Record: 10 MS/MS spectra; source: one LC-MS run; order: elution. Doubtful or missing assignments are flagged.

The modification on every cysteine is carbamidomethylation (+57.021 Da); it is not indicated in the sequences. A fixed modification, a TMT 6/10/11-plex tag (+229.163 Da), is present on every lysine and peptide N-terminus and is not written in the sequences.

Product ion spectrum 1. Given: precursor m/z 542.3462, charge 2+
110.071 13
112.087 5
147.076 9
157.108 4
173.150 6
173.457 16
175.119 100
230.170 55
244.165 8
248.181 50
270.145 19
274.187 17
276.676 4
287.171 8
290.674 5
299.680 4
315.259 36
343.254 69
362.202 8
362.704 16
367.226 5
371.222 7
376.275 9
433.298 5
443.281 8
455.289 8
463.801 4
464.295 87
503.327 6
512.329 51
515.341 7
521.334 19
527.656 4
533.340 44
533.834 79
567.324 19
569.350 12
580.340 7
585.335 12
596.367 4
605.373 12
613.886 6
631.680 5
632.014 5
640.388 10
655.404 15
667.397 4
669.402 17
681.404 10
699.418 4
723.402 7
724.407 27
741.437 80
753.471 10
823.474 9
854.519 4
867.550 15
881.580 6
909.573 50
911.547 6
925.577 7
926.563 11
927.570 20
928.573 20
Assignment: no peptide assigned

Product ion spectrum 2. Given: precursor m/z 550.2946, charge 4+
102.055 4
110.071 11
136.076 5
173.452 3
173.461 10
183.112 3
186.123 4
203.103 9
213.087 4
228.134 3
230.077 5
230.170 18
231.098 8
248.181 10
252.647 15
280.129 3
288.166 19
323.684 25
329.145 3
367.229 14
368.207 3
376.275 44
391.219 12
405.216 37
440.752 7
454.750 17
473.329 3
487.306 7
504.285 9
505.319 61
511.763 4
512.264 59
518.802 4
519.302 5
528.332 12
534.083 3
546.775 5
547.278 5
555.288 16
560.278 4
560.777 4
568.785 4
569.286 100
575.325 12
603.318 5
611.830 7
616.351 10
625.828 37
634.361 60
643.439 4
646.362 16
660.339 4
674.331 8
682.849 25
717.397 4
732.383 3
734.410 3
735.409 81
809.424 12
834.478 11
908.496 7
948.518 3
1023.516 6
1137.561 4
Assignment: unassigned

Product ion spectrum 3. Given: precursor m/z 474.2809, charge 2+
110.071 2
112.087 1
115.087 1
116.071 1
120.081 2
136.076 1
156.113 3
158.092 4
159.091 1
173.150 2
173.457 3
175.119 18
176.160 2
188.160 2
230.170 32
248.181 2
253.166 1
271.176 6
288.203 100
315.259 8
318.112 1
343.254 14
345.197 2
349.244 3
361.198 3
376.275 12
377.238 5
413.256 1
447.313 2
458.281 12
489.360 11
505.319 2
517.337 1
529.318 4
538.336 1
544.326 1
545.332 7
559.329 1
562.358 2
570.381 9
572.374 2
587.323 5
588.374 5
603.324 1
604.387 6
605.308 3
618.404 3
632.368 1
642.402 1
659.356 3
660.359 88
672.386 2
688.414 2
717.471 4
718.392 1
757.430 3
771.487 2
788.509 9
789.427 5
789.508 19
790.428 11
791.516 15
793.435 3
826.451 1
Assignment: unassigned

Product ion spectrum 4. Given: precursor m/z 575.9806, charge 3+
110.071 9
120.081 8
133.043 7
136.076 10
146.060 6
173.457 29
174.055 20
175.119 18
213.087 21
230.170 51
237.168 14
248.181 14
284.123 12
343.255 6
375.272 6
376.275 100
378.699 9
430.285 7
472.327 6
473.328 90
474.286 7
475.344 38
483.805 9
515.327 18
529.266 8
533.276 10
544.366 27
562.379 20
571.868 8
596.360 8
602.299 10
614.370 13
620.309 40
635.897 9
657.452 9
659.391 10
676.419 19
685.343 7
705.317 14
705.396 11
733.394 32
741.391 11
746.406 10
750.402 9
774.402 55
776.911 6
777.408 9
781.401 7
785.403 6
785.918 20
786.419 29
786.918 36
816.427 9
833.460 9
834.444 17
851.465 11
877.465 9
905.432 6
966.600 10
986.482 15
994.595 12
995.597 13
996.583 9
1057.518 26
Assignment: no confident match

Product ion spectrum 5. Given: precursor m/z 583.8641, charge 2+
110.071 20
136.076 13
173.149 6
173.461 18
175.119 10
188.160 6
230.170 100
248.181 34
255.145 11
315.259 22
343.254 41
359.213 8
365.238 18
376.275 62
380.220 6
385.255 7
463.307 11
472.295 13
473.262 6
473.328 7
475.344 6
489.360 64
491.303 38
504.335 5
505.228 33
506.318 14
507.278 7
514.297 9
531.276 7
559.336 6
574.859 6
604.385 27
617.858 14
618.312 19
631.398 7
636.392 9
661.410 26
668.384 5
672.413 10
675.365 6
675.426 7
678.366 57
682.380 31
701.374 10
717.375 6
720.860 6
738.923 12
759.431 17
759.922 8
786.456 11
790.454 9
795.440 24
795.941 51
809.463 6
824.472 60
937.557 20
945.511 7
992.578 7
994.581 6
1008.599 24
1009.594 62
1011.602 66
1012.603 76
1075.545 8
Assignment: not identified

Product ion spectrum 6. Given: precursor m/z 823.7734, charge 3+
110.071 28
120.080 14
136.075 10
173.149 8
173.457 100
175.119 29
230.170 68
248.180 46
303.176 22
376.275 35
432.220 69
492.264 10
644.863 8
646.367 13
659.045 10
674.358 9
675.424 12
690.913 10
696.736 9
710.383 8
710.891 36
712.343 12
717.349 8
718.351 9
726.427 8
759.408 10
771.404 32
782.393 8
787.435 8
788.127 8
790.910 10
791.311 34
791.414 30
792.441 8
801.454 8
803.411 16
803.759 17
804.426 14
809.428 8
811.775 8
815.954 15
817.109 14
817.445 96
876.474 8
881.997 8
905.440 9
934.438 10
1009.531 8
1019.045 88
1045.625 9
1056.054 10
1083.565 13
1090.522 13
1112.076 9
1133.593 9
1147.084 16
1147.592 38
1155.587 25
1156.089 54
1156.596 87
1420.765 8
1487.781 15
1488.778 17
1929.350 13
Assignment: no reliable match

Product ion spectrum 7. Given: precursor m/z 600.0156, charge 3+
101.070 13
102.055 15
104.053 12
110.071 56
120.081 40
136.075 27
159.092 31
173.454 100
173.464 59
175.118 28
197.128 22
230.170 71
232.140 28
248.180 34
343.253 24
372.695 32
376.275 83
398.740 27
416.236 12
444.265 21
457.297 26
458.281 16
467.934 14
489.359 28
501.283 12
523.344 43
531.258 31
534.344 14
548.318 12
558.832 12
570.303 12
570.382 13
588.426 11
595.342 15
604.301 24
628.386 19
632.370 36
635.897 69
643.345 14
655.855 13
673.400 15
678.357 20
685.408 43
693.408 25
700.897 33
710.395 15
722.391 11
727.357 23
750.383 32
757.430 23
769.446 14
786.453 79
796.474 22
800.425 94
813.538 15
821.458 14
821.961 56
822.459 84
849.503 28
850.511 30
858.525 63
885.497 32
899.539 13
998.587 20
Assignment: unassigned

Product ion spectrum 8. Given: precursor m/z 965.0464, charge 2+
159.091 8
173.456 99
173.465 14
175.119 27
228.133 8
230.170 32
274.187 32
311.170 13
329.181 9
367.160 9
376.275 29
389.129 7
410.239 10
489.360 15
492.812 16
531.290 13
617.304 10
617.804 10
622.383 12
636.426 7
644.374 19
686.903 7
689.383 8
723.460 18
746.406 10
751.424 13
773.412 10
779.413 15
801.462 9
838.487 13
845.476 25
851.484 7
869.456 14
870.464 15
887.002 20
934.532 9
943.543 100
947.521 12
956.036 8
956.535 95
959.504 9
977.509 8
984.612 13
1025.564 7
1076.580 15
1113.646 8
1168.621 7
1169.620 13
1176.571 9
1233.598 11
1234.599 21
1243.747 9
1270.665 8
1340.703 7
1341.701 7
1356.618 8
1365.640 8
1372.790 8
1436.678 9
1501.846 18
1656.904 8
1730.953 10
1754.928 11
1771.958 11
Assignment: unassigned

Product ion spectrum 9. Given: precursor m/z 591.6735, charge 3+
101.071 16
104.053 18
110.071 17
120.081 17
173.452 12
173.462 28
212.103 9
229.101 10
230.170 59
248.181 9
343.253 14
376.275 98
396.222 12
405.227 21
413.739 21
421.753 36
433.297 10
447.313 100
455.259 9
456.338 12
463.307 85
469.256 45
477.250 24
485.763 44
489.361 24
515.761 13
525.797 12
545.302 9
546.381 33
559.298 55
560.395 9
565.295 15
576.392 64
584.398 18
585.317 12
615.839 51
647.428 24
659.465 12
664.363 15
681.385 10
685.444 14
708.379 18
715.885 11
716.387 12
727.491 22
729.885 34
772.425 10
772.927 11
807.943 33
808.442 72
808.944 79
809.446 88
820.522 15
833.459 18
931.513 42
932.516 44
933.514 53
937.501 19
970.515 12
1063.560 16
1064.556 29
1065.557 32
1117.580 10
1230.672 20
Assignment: no reliable match

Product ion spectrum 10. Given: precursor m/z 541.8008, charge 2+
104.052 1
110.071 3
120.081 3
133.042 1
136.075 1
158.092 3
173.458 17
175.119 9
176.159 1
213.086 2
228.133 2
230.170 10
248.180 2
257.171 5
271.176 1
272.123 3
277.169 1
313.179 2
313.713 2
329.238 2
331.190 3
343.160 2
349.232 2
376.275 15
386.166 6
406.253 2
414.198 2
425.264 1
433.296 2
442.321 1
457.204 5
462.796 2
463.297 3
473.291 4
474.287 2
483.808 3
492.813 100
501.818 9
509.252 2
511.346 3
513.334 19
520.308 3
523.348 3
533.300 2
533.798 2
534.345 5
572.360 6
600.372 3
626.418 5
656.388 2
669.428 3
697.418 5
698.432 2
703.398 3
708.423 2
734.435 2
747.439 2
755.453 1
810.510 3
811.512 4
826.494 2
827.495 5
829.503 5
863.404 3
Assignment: none found

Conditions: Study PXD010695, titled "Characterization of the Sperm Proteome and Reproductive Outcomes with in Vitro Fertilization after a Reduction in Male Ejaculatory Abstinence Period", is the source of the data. This sample is of Homo sapiens origin. Sample details: material: sperm from semen; clinical group: normal. Protease for the digest: trypsin. Acquisition details: instrument Orbitrap Fusion, fragmentation HCD.